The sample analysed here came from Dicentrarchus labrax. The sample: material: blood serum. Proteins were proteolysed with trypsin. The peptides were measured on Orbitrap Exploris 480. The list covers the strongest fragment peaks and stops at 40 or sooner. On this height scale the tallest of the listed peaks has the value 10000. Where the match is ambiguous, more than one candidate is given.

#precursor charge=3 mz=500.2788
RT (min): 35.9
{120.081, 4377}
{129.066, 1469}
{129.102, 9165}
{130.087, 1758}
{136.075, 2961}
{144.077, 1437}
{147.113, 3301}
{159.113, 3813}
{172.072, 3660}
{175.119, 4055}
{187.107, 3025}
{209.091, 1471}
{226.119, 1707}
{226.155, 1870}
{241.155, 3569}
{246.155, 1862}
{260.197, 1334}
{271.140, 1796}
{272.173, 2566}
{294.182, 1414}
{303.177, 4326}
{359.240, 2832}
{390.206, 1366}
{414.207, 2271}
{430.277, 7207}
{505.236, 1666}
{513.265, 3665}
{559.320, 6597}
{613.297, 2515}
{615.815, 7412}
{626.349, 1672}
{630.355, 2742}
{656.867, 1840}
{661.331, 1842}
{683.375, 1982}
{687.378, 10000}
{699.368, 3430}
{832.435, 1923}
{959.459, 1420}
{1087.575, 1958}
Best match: VSPKSAEIGAEALAR (99%)
Mods: none; Formula: C64H111N19O22; Mass error: -0.4 ppm; Matched intensity: 44%; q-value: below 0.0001; Protein: Globin domain-containing protein (LOC127357144, A0A8P4KR17); Protein's organism: Dicentrarchus labrax; Precursor neutral mass: 1497.815 Da
Peak identities:
* 159.11 = a2+
* 175.12 = y1+
* 187.11 = b2+
* 246.16 = y2+
* 359.24 = y3+
* 430.28 = y4+
* 513.27 = internal PKSAE
* 559.32 = y5+
* 626.35 = internal PKSAEI
* 630.36 = y6+
* 656.87 = y13++
* 687.38 = y7+
* 699.37 = b7+
* 1087.58 = y11+